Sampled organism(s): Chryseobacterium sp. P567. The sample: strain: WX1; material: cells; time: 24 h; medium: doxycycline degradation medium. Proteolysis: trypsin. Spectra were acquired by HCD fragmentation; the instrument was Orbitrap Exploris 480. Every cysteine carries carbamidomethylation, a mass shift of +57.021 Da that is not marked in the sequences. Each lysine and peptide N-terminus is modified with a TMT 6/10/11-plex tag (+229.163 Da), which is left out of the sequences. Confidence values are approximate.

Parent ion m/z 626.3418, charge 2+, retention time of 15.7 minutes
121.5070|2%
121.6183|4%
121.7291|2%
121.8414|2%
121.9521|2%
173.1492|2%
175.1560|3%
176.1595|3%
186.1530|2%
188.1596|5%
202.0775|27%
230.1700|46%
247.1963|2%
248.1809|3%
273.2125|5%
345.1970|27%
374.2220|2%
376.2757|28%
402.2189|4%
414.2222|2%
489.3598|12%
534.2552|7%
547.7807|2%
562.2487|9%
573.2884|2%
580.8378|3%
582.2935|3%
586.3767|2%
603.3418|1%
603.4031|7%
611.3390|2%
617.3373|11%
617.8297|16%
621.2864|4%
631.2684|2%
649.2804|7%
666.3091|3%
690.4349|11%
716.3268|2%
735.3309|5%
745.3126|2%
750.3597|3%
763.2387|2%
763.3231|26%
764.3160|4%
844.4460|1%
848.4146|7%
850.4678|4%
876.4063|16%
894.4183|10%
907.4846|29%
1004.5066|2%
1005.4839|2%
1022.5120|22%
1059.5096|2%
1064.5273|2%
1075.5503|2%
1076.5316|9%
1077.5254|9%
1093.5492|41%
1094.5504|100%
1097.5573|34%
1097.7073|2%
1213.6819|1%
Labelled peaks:
  230.1700 whole tag
  345.1970 b1+
  374.2220 a2+
  376.2757 y1+
  402.2189 b2+
  489.3598 y2+
  534.2552 a3+
  562.2487 b3+
  586.3767 y3-NH3+
  603.4031 y3+
  617.3373 precursor-H2O++
  617.8297 precursor-NH3++
  621.2864 a4+
  631.2684 b4-H2O+
  649.2804 b4+
  690.4349 y4+
  735.3309 a5+
  745.3126 b5-H2O+
  763.3231 b5+
  848.4146 a6+
  850.4678 y5+
  876.4063 b6+
  907.4846 y6+
Match: DGCSNLK (99%)
PTMs: only the fixed ones | Calculated mass: 1250.6695 Da | Matched intensity: 46% | Bonds covered: 6 of 6 | Neutral mass: 1250.669 Da | Order not shown by the fragments: none